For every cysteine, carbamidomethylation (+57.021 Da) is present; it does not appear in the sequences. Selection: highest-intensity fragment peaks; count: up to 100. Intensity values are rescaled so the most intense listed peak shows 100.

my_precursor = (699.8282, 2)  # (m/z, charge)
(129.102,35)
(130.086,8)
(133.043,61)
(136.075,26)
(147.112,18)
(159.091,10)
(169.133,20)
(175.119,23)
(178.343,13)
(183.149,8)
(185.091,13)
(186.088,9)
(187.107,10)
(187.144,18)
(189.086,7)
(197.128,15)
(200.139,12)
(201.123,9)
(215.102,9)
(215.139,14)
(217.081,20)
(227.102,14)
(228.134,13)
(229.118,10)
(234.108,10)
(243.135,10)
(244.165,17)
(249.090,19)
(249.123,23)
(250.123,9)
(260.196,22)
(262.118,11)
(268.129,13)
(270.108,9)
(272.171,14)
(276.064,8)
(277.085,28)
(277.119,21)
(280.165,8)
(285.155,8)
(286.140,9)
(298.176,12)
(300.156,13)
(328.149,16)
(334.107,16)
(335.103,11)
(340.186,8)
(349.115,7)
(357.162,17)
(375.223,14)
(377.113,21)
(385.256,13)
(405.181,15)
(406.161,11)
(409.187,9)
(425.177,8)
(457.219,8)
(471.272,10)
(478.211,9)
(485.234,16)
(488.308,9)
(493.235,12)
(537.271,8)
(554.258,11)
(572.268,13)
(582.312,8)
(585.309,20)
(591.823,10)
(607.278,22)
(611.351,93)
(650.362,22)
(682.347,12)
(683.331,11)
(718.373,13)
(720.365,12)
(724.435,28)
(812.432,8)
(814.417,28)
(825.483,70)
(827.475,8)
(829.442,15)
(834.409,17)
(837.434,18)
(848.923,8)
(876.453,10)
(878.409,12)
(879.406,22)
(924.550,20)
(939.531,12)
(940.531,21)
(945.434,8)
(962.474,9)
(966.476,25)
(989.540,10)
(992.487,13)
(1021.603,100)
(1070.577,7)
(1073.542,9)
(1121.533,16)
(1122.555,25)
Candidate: M(+15.99)EGVESFDIDIK - 0.90
Chemical formula: C60H95N13O23S
Calculated monoisotopic mass: 1397.6384 Da
Bond coverage: 8 of 11
Peak labels: 147.112 -> y1+ +K; 260.196 -> y2+ +I; 375.223 -> y3+ +D; 488.308 -> y4+ +I; 837.434 -> y7+ +SFD; 966.476 -> y8+ +E; 277.085 -> b2+ +M(+15.99)E; 334.107 -> b3+ +G; 129.102 -> y1-H2O+; 130.086 -> y1-NH3+; 270.108 -> b3-CH4SO+; 249.090 -> a2+

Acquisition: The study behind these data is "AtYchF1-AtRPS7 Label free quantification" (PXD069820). The sample was sourced from Arabidopsis thaliana. Conditions of this sample: material: whole seedlings; time: 11 days old. The proteins were cleaved with trypsin. Instrument and fragmentation method: Orbitrap Fusion Lumos, HCD.